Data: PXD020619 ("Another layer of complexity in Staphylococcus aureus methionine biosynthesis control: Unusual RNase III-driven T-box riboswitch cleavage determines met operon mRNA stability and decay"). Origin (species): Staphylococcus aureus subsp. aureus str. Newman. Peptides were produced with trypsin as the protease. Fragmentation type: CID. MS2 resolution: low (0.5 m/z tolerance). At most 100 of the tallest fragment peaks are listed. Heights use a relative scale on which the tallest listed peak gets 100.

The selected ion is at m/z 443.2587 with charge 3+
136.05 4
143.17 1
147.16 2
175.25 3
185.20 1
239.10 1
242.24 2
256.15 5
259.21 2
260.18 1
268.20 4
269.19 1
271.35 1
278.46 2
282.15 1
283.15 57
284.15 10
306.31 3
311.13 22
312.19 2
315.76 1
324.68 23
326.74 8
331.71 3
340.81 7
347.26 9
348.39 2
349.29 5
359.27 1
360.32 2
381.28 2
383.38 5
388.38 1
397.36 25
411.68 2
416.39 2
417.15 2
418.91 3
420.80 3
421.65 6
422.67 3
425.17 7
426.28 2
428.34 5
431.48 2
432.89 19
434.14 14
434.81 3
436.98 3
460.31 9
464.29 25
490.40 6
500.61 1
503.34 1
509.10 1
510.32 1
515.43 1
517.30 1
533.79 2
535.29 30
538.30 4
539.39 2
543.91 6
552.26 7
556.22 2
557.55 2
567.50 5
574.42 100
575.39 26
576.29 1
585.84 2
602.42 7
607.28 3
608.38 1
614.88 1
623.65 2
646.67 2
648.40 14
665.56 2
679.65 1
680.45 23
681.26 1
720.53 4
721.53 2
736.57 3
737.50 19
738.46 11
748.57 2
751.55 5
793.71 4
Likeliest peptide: LKPDLIIADSSR - 0.99
Molecular formula: C58H102N16O19; Calculated mass: 1326.7507 Da; Mass error: +2.7 ppm; Source protein: Ferrichrome ABC transporter lipoprotein (NWMN_2078, A0A0H3K9U6); Residues: 115-126
Peaks accounted for:
| m/z | ion |
|---|---|
| 324.68 | y6^2 |
| 340.81 | b6^2 |
| 349.29 | y3 |
| 397.36 | b7^2 |
| 432.89 | b8^2 |
| 464.29 | y4 |
| 490.40 | b9^2 |
| 535.29 | y5 |
| 543.91 | y10^2 |
| 567.50 | b5 |
| 648.40 | y6 |
| 680.45 | b6 |
| 681.26 | b6+i |
| 793.71 | b7 |